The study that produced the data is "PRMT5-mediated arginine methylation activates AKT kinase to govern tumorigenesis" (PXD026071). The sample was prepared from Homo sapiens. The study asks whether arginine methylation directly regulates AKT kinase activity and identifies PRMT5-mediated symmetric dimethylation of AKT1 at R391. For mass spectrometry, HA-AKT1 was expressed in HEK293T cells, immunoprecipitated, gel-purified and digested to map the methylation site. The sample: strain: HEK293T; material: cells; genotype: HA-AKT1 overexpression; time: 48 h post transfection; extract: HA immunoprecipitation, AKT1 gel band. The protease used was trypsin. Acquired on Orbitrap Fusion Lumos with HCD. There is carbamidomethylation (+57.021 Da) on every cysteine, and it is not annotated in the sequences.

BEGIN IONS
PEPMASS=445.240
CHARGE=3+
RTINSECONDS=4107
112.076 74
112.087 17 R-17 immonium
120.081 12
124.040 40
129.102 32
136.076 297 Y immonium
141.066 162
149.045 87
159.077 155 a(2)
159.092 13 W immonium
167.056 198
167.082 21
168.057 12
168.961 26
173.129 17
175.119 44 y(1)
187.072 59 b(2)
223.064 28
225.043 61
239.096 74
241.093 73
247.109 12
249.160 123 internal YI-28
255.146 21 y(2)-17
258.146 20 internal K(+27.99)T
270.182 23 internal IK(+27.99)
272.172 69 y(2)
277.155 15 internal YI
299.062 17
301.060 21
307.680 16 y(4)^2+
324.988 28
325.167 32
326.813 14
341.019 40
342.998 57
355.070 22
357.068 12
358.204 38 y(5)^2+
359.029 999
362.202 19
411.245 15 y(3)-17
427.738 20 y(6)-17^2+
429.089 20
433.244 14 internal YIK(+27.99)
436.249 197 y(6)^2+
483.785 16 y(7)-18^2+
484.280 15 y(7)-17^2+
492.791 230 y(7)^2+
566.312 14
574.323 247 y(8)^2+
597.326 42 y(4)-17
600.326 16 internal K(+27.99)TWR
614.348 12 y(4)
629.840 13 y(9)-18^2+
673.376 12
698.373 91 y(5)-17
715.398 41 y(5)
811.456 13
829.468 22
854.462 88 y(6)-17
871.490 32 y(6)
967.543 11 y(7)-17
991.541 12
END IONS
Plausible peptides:
1) GEYIK(+27.99)TWRPR (90%)
Chemical formula: C61H92N18O16; Theoretical neutral mass: 1332.6939 Da; Backbone bonds with an ion: 7 of 9; Observed mass: 1332.698 Da